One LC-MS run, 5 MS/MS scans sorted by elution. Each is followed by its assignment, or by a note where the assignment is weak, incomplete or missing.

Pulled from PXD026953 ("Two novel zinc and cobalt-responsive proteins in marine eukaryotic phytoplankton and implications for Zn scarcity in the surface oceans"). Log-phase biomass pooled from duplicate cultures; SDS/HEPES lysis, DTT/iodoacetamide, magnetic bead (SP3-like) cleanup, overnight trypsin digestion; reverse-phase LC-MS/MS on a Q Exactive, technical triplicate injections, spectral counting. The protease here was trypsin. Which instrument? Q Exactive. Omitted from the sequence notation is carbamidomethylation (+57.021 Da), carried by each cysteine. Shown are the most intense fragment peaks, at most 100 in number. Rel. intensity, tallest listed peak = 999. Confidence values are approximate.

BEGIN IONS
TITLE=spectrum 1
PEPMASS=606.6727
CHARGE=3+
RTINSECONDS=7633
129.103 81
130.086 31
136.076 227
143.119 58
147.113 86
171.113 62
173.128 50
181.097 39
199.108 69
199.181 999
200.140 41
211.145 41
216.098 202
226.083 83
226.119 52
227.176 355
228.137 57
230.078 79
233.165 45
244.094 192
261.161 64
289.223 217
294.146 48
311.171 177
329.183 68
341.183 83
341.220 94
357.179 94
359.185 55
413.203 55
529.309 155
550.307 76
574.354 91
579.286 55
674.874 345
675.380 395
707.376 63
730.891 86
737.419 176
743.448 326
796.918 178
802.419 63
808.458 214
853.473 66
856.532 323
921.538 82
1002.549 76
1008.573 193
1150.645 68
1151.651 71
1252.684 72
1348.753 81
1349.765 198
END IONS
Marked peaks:
m/z 129.103: y1-H2O
m/z 130.086: y1-NH3
m/z 136.076: Imm-Y
m/z 143.119: int(GL-CO)
m/z 147.113: y1
m/z 171.113: int(GL)
m/z 181.097: int(PT-H2O)
m/z 199.108: int(PT)
m/z 199.181: a2
m/z 200.140: int(IN-CO)
m/z 216.098: int(NE-CO)
m/z 226.083: int(NE-H2O)
m/z 227.176: b2
m/z 228.137: int(IN)
m/z 244.094: int(NE)
m/z 289.223: y2
m/z 341.183: int(PTAA)
m/z 341.220: b3
m/z 357.179: int(INE)
m/z 574.354: y5
m/z 674.874: y13++
m/z 675.380: y13++ isotope
m/z 730.891: y14-NH3++
m/z 737.419: y6
m/z 808.458: y7
m/z 921.538: y8
m/z 1008.573: y9
m/z 1150.645: y11
m/z 1151.651: y11 isotope
m/z 1348.753: y13
Peptide call: IINEPTAASLAYGLDK(+14.02)K
Probability correct: 0.90

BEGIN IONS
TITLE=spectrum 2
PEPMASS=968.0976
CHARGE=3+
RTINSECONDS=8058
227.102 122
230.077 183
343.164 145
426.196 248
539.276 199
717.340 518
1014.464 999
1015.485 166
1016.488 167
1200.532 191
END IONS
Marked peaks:
m/z 227.102: int(EP)
m/z 230.077: b2
m/z 343.164: b3
m/z 426.196: b4-H2O
m/z 539.276: b5-H2O
m/z 717.340: y6
m/z 1014.464: y9
m/z 1200.532: y11
Peptide call: DNLTLWTSDQAADAEAGEPEAPSEEK(+14.02)N
Probability correct: 0.20
Not ruled out: DNLTLWTSDQAADAEAGEPEAPSE(+14.02)EKN (confidence 0.10); DNLTLWTSDQAADAEAGEPEAPSEE(+14.02)KN (confidence 0.10)

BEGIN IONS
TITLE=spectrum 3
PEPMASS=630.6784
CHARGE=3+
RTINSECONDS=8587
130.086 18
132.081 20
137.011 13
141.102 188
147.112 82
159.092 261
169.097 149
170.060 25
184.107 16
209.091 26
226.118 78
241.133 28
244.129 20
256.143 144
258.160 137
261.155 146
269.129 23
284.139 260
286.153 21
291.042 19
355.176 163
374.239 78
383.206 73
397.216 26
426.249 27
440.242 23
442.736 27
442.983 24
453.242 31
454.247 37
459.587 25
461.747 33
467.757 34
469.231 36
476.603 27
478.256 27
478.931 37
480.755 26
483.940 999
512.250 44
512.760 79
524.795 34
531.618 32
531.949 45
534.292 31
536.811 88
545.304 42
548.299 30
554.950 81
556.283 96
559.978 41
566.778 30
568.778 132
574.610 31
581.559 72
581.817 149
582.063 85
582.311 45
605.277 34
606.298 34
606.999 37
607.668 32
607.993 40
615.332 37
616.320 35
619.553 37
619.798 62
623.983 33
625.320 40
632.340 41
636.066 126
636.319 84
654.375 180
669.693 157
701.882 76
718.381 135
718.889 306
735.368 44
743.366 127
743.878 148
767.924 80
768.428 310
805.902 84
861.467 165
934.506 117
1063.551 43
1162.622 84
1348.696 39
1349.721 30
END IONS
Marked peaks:
m/z 130.086: y1-NH3
m/z 141.102: a2
m/z 147.112: y1
m/z 159.092: Imm-W
m/z 169.097: b2
m/z 244.129: y2-NH3
m/z 261.155: y2
m/z 355.176: b3
m/z 374.239: y3
m/z 383.206: int(PWV)
m/z 426.249: a4
m/z 454.247: b4
m/z 512.250: int(PWVE)
m/z 606.999: y16+++
m/z 654.375: y12++
m/z 718.889: y13++
m/z 768.428: y14++
m/z 861.467: y15++
Peptide call: APWVEPLRGPNGLD(+14.02)INK
Probability correct: 0.25
Not ruled out: APWVEPLR(+14.02)GPNGLDINK (confidence 0.10)

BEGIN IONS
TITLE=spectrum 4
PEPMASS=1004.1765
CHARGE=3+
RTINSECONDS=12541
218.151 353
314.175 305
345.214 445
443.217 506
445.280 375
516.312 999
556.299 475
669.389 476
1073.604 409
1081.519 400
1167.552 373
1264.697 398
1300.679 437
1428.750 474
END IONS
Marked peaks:
m/z 218.151: y2
m/z 314.175: b3
m/z 443.217: b4
m/z 445.280: y4
m/z 516.312: y5
m/z 556.299: b5
m/z 669.389: b6
m/z 1300.679: y12
m/z 1428.750: y14
Peptide call: LAEELIYGEDFVTTGASNDIQQVANIAK picked at isotope +1
Probability correct: 0.90

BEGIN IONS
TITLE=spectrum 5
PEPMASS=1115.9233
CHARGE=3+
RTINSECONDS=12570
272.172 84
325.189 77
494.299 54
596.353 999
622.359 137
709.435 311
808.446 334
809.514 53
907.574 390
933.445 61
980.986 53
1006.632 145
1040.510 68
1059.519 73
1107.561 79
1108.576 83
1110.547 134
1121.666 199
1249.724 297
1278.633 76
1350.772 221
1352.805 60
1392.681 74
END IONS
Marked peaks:
m/z 272.172: y2
m/z 325.189: int(PVQ)
m/z 494.299: b5
m/z 596.353: y6
m/z 622.359: b6
m/z 709.435: y7
m/z 808.446: b7
m/z 907.574: y9
m/z 1006.632: y10
m/z 1121.666: y11
m/z 1249.724: y13
m/z 1350.772: y14
Peptide call: LPSPVQWPM(+15.99)AGNGGLEETLTGADVVVIPAGVPR picked at isotope +2
Probability correct: 0.70
Not ruled out: LPSPVQWPM(+15.99)AGN(+0.98)GGLEETLTGADVVVIPAGVPR picked at isotope +1 (confidence 0.15)